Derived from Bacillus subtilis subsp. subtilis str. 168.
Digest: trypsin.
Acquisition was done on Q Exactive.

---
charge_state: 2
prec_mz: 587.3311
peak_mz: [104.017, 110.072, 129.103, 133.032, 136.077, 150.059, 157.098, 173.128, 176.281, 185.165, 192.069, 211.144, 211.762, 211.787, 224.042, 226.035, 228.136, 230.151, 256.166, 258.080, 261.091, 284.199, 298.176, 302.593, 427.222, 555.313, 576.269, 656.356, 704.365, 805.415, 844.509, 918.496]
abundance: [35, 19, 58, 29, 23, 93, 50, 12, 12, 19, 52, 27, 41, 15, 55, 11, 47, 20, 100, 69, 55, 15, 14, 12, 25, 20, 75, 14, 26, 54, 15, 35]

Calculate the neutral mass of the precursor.
Evaluating 2 × (m/z − 1.00728) gives 1172.648 Da.

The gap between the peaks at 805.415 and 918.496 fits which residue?
The two peaks differ by 113.081; this matches leucine or isoleucine (L/I), residue mass 113.084.

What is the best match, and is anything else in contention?
VGVLTKPSLEM
Match probability: 99%

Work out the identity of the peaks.
y1+ at 150.059, y5+ at 576.269, y6+ at 704.365, y7+ at 805.415, y8+ at 918.496, b2+ at 157.098, b3+ at 256.166, y2-H2O+ at 261.091, a2+ at 129.103, internal TK at 230.151, internal PSL at 298.176, internal PSLE at 427.222